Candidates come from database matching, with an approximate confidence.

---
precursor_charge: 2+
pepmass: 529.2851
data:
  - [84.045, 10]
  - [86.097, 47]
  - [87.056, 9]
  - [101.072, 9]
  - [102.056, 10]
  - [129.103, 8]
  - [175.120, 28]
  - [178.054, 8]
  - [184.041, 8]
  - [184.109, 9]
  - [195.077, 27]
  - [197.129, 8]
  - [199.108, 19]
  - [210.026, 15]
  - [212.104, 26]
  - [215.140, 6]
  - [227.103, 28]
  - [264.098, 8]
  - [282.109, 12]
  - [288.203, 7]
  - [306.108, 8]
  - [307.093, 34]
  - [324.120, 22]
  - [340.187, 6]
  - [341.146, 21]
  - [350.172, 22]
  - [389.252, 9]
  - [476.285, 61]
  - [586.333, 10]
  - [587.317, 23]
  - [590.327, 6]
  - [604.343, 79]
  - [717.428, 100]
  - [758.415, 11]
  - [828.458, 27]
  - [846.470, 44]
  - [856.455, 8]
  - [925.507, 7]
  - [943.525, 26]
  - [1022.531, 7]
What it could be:
  NPEIQSTLR	99%
Formula: C44H76N14O16 | Intensity explained: 81% | Bond coverage: 8 of 8 | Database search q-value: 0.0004 | Protein match: Caspase-14 (CASP14, P31944) | Specificity: one end was not made by the enzyme | Residues the ladder does not order: none
Marked peaks:
m/z 84.045: Imm-E-H2O
m/z 86.097: Imm-L/I
m/z 87.056: a1
m/z 101.072: Imm-Q
m/z 102.056: Imm-E
m/z 175.120: y1
m/z 184.109: a2
m/z 195.077: b2-NH3
m/z 197.129: int TL-H2O
m/z 199.108: int PE-CO
m/z 212.104: b2
m/z 215.140: int TL
m/z 227.103: int PE
m/z 288.203: y2
m/z 324.120: b3-NH3
m/z 340.187: int PEI
m/z 341.146: b3
m/z 389.252: y3
m/z 476.285: y4
m/z 586.333: y5-H2O
m/z 587.317: y5-NH3
m/z 604.343: y5
m/z 717.428: y6
m/z 828.458: y7-H2O
m/z 846.470: y7
m/z 925.507: y8-H2O
m/z 943.525: y8

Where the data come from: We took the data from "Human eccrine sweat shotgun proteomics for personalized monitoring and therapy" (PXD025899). Sampled organism(s): Homo sapiens. Sample conditions: material: eccrine sweat; clinical group: healthy. The peptides result from digestion with trypsin. Data were collected on Q Exactive Plus. Fragments with a clear isotope pattern were recalculated as singly charged ions.